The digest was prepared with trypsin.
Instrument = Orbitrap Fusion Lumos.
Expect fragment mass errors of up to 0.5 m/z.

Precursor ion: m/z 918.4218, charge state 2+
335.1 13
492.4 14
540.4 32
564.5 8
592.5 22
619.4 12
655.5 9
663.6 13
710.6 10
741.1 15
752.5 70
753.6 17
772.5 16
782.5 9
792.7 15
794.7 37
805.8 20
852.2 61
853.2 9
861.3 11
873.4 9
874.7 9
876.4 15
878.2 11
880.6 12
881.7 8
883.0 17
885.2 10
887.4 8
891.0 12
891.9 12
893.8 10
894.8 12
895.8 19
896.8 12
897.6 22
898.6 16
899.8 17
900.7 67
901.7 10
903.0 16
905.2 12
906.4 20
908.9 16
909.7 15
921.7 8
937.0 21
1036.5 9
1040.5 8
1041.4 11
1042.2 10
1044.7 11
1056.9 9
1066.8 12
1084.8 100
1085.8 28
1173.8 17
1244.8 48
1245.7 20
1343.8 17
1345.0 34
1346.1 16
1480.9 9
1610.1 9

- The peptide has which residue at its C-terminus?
  D, that is, aspartate.

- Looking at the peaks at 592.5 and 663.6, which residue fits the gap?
  The gap amounts to 71.1; the matching residue is alanine (A) at residue mass 71.0.

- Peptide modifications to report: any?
  None to report.

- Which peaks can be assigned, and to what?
  492.4 y4, 655.5 y5, 752.5 y6, 1044.7 y8, 1173.8 y9, 1244.8 y10, 1343.8 y11, 1480.9 y12, 741.1 y12 2+, 805.8 y13 2+, 592.5 b5, 663.6 b6, 792.7 b7, 921.7 b8, 1084.8 b9, 1345.0 b11, 794.7 b13 2+, 852.2 b14 2+, 897.6 y7-H2O, 1066.8 b9-H2O, 564.5 a5, 753.6 y6 iso1, 898.6 y7-H2O iso1, 1085.8 b9 iso1, 1245.7 y10 iso1, 1346.1 b11 iso1

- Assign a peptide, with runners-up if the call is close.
  LIEHVAEEYPYKDDD (almost certain, 99%)

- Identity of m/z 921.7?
  The ion observed at m/z 921.7 is b8. It represents the first 8 residues (LIEHVAEE), charge 1+.

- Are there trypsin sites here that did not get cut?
  Number missed: 1, directly after K12.